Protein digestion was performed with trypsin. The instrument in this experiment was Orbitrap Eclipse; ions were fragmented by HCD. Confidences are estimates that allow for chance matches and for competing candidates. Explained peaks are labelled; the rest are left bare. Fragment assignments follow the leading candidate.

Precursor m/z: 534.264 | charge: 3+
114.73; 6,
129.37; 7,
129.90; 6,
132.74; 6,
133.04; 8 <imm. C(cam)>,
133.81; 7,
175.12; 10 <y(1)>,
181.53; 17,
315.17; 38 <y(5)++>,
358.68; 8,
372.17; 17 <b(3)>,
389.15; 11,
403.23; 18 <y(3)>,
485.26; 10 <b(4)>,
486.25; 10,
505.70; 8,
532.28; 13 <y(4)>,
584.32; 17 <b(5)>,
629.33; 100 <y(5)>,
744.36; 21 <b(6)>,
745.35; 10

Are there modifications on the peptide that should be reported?
Yes, the peptide has carbamidomethylation on C6.

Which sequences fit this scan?
AYHLVC[Carbamidomethyl]LDPELDR
Confidence: confident, 99%
Not ruled out: none

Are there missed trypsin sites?
No missed cleavages.

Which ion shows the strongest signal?
It is y(5) at m/z 629.33: the last 5 residues (PELDR), charge 1+.

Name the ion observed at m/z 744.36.
The peak at m/z 744.36 is the ion b(6), which here means the first 6 residues (AYHLVC), charge 1+.